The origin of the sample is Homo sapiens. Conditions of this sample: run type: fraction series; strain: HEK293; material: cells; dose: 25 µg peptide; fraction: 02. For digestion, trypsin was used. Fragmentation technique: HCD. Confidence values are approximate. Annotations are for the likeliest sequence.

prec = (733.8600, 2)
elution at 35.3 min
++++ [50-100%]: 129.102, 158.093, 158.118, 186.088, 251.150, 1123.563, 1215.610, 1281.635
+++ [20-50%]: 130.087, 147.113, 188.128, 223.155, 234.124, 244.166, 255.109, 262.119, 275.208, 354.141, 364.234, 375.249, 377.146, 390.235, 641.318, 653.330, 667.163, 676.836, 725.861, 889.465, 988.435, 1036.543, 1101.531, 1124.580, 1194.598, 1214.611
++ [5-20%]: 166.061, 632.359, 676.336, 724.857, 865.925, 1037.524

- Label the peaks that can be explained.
  147.113 y1, 275.208 y2, 390.235 y3, 632.359 y5, 889.465 y7, 1036.543 y8, 1123.563 y9, 1194.598 y10, 1281.635 y11, 641.318 y11++, 676.836 y12++, 186.088 b2, 129.102 y1-H2O, 130.087 y1-NH3, 255.109 b3-H2O, 158.093 a2, 724.857 precursor-H2O++

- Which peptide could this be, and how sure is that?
  NASASFQELEDKK - 99%

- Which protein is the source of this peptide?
  DnaJ homolog subfamily C member 2 (DNAJC2, Q99543), residues 45 to 57.

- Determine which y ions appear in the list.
  y1, y2, y3, y5, y7, y8, y9, y10, y11 and y12.

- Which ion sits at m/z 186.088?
  Peak at m/z 186.088, assigned b2: the first 2 residues (NA), charge 1+.

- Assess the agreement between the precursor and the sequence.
  Taking 733.8597 as the calculated m/z, the error equals +0.4 ppm.